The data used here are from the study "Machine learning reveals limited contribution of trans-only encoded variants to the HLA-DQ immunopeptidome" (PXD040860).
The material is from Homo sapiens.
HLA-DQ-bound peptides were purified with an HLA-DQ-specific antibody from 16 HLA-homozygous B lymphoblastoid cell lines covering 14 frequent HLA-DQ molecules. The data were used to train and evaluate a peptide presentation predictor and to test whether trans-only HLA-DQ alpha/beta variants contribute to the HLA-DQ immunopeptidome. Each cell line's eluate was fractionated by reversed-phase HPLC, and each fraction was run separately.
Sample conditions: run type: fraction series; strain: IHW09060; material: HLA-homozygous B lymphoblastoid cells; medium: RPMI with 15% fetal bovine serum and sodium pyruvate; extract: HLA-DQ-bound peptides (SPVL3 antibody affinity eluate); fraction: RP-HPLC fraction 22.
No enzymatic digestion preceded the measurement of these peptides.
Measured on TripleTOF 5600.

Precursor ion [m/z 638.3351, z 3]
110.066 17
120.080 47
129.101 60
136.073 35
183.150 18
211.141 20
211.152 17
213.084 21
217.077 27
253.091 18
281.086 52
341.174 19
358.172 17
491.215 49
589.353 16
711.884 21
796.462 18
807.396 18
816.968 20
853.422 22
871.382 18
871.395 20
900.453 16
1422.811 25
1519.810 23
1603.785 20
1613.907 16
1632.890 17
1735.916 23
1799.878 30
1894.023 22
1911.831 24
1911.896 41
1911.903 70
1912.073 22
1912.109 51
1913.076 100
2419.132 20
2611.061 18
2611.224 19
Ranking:
1. LPDKTLQFVKDHPLM(ox)D: 0.90
Matched intensity: 41%
Cleavages seen: 7 of 15
Source protein: Semaphorin-4D (SEMA4D, Q92854)
Organism: Homo sapiens
Order not shown by the fragments: D3-Q7, F8-V9, K10-H12, M15-D16
Ions assigned: [(281.086, "y2"), (491.215, "y4"), (871.395, "y7"), (1799.878, "y15"), (900.453, "y15++"), (211.141, "b2"), (796.462, "b7"), (1422.811, "b12"), (711.884, "b12++"), (1519.810, "b13"), (1632.890, "b14"), (816.968, "b14++"), (217.077, "y2-CH4SO"), (807.396, "y7-CH4SO"), (1735.916, "y15-CH4SO"), (183.150, "a2"), (358.172, "internal PLM(ox)"), (120.080, "immonium F")]